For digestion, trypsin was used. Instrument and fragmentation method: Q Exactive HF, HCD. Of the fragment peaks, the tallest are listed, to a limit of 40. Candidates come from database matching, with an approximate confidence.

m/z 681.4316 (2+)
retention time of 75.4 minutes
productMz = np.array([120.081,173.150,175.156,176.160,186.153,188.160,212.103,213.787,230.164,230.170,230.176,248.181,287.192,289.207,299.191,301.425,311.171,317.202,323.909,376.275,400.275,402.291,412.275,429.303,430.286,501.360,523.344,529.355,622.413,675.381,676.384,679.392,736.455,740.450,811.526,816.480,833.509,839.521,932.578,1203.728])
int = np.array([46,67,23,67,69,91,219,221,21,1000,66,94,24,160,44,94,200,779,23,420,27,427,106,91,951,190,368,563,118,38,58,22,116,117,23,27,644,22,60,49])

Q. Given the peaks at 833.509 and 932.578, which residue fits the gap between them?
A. Delta = 99.069; match: valine (V) (residue mass 99.068).

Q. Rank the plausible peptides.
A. [TMT6plex]-SIVPNVFK[TMT6plex] - 99%

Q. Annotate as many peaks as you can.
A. 120.081 immonium F, 212.103 int(PN), 230.170 intact tag, 289.207 a1, 311.171 int(VPN), 317.202 b1, 376.275 y1, 402.291 a2, 412.275 b2-18, 430.286 b2, 501.360 a3, 523.344 y2, 529.355 b3, 622.413 y3, 736.455 y4, 740.450 b5, 811.526 a6, 816.480 y5-17, 833.509 y5, 839.521 b6, 932.578 y6

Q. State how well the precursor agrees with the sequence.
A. We calculate m/z 681.4315, so the error is +0.2 ppm.